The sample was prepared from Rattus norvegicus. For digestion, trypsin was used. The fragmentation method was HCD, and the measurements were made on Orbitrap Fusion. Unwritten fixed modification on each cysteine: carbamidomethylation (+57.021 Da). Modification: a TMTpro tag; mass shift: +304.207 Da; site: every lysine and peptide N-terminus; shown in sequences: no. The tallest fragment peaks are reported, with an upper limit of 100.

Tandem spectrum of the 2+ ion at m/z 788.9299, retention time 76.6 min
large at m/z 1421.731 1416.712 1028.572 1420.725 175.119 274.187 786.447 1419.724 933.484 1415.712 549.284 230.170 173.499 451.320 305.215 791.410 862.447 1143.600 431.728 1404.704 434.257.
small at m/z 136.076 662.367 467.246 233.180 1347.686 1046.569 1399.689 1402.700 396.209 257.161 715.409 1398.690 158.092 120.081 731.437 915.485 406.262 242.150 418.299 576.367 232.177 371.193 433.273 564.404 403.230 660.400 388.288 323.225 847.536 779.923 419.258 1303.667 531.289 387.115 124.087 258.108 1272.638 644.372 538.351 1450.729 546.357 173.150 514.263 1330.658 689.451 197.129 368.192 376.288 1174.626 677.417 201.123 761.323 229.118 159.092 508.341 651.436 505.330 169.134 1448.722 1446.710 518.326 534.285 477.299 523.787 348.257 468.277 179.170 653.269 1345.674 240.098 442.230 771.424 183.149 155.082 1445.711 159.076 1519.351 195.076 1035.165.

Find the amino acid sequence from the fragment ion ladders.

The 2+ precursor at m/z 788.9299 corresponds to a neutral mass of 1575.845 Da.

y series (read from the C-terminus; start 19.018, water plus a proton):
y1 175.119: +156.101 = R
y2 274.187: +99.068 = V
y3 403.230: +129.043 = E
y4 531.289: +128.059 = Q
y5 644.372: +113.083 = L/I
y6 715.409: +71.037 = A
y7 786.447: +71.038 = A
y8 915.485: +129.038 = E
y9 1028.572: +113.087 = L/I
y10 1143.600: +115.028 = D
Step from the last y ion to MH+: 433.25 = E with the terminal +304.21

b-ion series, N-terminus onward, starting at 1.007 (a proton):
b1 434.257: +433.250 = E with the terminal +304.21
b2 549.284: +115.027 = D
b3 662.367: +113.083 = L/I
b4 791.410: +129.043 = E
b5 862.447: +71.037 = A
b6 933.484: +71.037 = A
b7 1046.569: +113.085 = L/I
b8 1174.626: +128.057 = Q
b9 1303.667: +129.041 = E
MH+ minus water minus the last b ion: 255.17 = perhaps R + V (order unknown)

So the match is EDLEAALQEVR, and its mass works out to 1575.843 Da. The ladders do not distinguish L from I.

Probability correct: 99%
Interpreted peaks: y1-NH3+ 158.09, y1+ 175.12, y2-NH3+ 257.16, y2+ 274.19, whole tag 305.22, int. LQE 371.19, y3+ 403.23, a1+ 406.26, b1+ 434.26, int. ALQE 442.23, y4-NH3+ 514.26, y4+ 531.29, b2+ 549.28, y5+ 644.37, b3+ 662.37, y6+ 715.41, parent-H2O++ 779.92, y7+ 786.45, b4+ 791.41, b5+ 862.45, y8+ 915.49, b6+ 933.48, y9+ 1028.57, b7+ 1046.57, y10+ 1143.60, b8+ 1174.63, b9+ 1303.67